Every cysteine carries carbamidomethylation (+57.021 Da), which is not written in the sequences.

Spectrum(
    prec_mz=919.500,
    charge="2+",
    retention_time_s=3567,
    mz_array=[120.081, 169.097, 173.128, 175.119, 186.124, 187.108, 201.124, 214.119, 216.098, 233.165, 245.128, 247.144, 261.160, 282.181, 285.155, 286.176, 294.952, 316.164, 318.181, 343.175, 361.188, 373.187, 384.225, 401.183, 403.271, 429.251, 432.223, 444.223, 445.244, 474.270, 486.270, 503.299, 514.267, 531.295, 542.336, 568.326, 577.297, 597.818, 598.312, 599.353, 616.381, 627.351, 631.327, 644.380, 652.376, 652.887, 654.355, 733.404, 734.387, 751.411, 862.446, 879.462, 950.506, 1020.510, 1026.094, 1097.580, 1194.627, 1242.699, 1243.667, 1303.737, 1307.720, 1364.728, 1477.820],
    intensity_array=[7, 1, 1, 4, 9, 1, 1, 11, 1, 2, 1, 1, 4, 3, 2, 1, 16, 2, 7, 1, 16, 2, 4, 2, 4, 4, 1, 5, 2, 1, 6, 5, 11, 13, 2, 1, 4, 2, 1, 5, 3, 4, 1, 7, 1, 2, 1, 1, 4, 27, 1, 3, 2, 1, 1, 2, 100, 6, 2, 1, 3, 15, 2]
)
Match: NVFLGIPFAQPPLGPDR
Certainty: 99%
Elemental formula: C87H132N22O22
Theoretical neutral mass: 1836.9887 Da
Explained intensity: 80%
Bond coverage: 12 of 16
Organism: Homo sapiens
Neutral mass: 1836.985 Da
Matched peaks:
ion	m/z
y1	175.119
y4	444.223
y6	654.355
y7	751.411
y8	879.462
y9	950.506
y10	1097.580
y11	1194.627
y11^2+	597.818
y12	1307.720
y13	1364.728
y14	1477.820
b2	214.119
b3	361.188
b4	474.270
b5	531.295
b6	644.380
y7-18	733.404
y7-17	734.387
y8-17	862.446
b3-18	343.175
b5-17	514.267
b6-17	627.351
a2	186.124
a5	503.299
a6	616.381
internal FL-28	233.165
internal PF	245.128
internal VF	247.144
internal FL	261.160
internal PFA	316.164
internal FLG	318.181
internal IPFA	429.251
internal PPLGPD	577.297
Imm-F	120.081

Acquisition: Taxon: Homo sapiens. Spectra were acquired by HCD fragmentation.